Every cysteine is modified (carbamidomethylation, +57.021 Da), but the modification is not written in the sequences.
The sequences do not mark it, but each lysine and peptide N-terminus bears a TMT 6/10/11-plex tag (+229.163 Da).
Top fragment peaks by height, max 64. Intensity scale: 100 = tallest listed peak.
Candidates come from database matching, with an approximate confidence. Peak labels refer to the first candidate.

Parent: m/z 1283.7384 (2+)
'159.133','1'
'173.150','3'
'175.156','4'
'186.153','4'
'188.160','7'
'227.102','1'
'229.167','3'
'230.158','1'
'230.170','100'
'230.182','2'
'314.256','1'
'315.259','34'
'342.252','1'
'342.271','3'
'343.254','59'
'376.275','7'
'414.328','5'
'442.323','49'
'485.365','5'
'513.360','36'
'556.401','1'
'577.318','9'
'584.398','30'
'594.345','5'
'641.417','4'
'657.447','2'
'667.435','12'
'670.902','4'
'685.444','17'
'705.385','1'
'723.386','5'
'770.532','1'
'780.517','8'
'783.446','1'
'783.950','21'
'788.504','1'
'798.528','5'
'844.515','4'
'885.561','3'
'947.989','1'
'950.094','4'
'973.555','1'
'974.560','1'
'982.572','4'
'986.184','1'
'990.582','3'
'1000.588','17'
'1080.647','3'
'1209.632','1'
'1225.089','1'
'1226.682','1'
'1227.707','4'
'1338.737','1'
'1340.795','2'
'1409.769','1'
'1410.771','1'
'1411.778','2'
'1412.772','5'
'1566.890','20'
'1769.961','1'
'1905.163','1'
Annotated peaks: int PE (227.102), tag ion (230.170), a1 (315.259), b1 (343.254), y1 (376.275), a2 (414.328), b2 (442.323), a3 (485.365), b3 (513.360), a4 (556.401), y2-NH3 (577.318), b4 (584.398), y2 (594.345), a5 (657.447), b5-H2O (667.435), b5 (685.444), y3 (723.386), a6 (770.532), b6-H2O (780.517), y8++ (783.950), b6 (798.528), int PELFK (844.515), b7 (885.561), int PELFKE (973.555), int PELFKE isotope (974.560), b8-H2O (982.572), b8 (1000.588), y4 (1080.647), b10 (1226.682), y5 (1227.707), y6 (1340.795), y8 (1566.890)
Peptide: IVAATLSDPELFKEW[Dioxidation]K 0.90
Modified residues: dioxidation on W15 | Chemical formula: C111[13C]12H195N22[15N]3O33 | Precursor error: -1.6 ppm | Backbone bonds with an ion: 14 of 15 | Organism: Mus musculus | Observed mass: 2565.462 Da

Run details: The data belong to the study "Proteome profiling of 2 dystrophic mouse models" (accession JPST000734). This one is from Mus musculus. The sample: strain: C57BL/6 background; material: tibialis anterior muscle; health: mixed: healthy and Duchenne muscular dystrophy models; multiplexed genotypes: wild type, mdx, mdx52 (3 mice each); fraction: IEF fraction 68. The peptides result from digestion with trypsin. Instrument and fragmentation method: Q Exactive, HCD.